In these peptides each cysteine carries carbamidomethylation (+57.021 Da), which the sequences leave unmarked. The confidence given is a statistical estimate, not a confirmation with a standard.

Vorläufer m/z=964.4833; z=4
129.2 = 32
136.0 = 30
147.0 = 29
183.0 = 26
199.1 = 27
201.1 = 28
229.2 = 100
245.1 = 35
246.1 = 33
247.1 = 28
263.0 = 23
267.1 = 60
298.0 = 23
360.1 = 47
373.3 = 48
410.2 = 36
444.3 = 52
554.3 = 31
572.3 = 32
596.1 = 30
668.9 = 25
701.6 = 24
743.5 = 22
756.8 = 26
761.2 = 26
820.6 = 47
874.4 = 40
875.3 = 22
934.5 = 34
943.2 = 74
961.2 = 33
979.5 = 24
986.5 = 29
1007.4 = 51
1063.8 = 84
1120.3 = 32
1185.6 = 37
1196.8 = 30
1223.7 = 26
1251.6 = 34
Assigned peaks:
mz,ion
147.0,y1 +K
701.6,y7
756.8,y14^2
943.2,y17^2 +PFK
1007.4,y19^2 +GA
1063.8,y20^2 +I
1120.3,y21^2 +I
1185.6,y22^2 +M
1251.6,y23^2 +M
229.2,b2 +ID
360.1,b3 +M
1223.7,b11
743.5,b13^2 +MM
129.2,y1-H2O
201.1,a2
136.0,immonium Y
Shortlist: {"IDMYADGTQDLMMMIIGAPFKAPQEKEESLALAVK": "90%"}
Modified residues: none; Molecular formula: C170H276N40O53S4; Calculated monoisotopic mass: 3853.9014 Da; Cleavages seen: 12 of 34; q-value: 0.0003; Observed mass: 3853.904 Da

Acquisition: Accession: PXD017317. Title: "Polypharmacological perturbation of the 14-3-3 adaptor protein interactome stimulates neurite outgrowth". Organism: Rattus norvegicus. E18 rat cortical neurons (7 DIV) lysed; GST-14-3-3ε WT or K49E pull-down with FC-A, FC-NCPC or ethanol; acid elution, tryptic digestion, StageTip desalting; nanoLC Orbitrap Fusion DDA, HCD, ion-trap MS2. Conditions of this sample: material: cortical neuron lysate; time: 7 days in vitro; extract: GST-14-3-3 epsilon pull-down. Proteolysis: trypsin. Acquired on Orbitrap Fusion. Fragment tolerance: 0.5 m/z.